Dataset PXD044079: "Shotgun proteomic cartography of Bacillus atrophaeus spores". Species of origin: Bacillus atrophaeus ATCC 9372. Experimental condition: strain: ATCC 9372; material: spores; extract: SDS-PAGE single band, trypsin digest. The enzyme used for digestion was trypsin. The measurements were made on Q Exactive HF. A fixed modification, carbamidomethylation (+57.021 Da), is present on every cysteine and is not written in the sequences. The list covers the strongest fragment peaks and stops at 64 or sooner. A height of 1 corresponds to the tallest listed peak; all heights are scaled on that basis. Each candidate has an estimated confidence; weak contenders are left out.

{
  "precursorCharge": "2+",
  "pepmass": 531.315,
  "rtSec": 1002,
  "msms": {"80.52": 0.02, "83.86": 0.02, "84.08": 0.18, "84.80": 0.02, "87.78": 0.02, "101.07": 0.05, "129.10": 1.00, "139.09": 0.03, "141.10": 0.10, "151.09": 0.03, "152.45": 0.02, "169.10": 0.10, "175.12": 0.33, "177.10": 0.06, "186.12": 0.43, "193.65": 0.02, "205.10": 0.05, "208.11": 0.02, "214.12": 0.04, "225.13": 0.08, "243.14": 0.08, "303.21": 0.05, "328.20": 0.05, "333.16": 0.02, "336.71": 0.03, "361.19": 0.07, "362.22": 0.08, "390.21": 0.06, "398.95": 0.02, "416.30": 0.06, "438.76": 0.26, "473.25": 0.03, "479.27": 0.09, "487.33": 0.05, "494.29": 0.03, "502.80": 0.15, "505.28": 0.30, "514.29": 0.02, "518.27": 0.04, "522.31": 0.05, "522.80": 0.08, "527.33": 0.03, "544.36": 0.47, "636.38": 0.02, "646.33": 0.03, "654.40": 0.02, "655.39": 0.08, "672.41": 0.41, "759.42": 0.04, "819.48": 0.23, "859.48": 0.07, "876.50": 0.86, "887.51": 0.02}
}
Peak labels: 175.12 y1 | 303.21 y2 | 416.30 y3 | 487.33 y4 | 544.36 y5 | 672.41 y6 | 336.71 y6 2+ | 819.48 y7 | 876.50 y8 | 438.76 y8 2+ | 502.80 y9 2+ | 186.12 b2 | 243.14 b3 | 390.21 b4 | 518.27 b5 | 646.33 b7 | 759.42 b8 | 887.51 b9 | 527.33 y5-NH3 | 655.39 y6-NH3 | 328.20 y6-NH3 2+ | 859.48 y8-NH3 | 494.29 y9-NH3 2+ | 169.10 b2-NH3 | 225.13 b3-H2O | 362.22 a4 | 522.31 p-H2O 2+ | 522.80 p-NH3 2+ | 177.10 GF-CO internal | 205.10 GF internal | 333.16 GFQ internal | 84.08 imm(K-NH3) | 101.07 imm(Q)
Sequences that fit:
1) GKGFQGAIKR | high, 99%
Mods: none | Cleavages seen: 9 of 9 | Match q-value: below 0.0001 | Source protein: Large ribosomal subunit protein uL3 (rplC, A0ABN3ZFE3) | Position in protein: 116-125 | Taxon: Bacillus atrophaeus | Neutral mass: 1060.615 Da | Stretches of unproven order: none